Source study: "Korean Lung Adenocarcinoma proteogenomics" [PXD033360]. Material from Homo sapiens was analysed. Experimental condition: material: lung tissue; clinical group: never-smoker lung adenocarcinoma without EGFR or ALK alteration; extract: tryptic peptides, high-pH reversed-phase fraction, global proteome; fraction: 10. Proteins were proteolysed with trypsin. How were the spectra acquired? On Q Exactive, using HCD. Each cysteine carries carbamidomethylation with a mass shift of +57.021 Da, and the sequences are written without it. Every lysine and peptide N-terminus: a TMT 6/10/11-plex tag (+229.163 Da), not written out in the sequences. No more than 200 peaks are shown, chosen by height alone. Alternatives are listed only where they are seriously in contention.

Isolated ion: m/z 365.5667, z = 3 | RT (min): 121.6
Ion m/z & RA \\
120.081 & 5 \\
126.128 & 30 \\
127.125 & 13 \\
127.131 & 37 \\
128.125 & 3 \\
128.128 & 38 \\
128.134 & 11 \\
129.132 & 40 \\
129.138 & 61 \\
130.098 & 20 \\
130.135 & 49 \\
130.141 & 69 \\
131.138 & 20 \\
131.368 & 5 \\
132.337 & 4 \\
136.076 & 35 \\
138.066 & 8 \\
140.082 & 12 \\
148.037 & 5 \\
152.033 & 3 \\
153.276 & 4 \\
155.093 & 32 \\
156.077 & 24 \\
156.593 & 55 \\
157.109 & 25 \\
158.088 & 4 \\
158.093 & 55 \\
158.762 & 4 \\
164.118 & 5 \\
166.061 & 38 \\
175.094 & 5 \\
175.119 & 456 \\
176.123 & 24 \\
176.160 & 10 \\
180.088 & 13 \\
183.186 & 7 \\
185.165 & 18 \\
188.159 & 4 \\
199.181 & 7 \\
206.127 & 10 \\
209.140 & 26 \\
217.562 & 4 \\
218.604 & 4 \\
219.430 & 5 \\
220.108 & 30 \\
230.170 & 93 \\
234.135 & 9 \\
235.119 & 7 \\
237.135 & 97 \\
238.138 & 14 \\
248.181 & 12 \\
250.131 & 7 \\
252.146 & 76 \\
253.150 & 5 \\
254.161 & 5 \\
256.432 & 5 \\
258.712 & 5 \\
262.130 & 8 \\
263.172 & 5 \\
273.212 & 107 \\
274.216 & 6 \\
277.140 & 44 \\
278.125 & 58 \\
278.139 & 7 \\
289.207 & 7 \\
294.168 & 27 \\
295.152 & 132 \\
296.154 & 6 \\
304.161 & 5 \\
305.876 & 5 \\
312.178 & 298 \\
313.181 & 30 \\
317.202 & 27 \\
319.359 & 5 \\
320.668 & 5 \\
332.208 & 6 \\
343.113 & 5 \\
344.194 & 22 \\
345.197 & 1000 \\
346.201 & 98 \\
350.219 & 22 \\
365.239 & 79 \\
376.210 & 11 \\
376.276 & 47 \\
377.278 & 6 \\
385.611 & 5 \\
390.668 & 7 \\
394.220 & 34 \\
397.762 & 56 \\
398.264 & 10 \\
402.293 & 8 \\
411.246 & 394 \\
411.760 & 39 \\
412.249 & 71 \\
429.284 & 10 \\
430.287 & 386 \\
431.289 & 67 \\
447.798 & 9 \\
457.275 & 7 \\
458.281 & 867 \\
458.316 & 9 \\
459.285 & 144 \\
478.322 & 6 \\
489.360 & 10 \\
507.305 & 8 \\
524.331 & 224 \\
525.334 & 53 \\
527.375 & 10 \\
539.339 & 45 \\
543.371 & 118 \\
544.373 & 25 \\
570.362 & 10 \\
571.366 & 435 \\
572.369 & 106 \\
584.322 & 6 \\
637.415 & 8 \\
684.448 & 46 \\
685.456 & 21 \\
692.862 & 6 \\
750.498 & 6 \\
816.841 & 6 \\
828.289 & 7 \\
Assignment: DLLLVHR
Probability correct: 50%
Could also be: DILLVHR - 50%
Matched peaks for the leading candidate: 126.128 reporter ion | 127.125 reporter ion | 127.131 reporter ion | 128.125 reporter ion | 128.128 reporter ion | 128.134 reporter ion | 129.132 reporter ion | 129.138 reporter ion | 130.135 reporter ion | 130.141 reporter ion | 131.138 reporter ion | 156.593 y2(2+) | 157.109 y1-18 | 158.093 y1-17 | 175.119 y1 | 176.123 y1 13C | 206.127 y3(2+) | 209.140 int VH-28 | 230.170 cleaved tag | 237.135 int VH | 238.138 int VH 13C | 294.168 y2-18 | 295.152 y2-17 | 296.154 y2-17 13C | 312.178 y2 | 313.181 y2 13C | 317.202 a1 | 345.197 b1 | 346.201 b1 13C | 350.219 int LVH | 394.220 y3-17 | 411.246 y3 | 412.249 y3 13C | 430.287 a2 | 431.289 a2 13C | 458.281 b2 | 459.285 b2 13C | 507.305 y4-17 | 524.331 y4 | 525.334 y4 13C | 543.371 a3 | 544.373 a3 13C | 571.366 b3 | 572.369 b3 13C | 637.415 y5 | 684.448 b4 | 685.456 b4 13C | 750.498 y6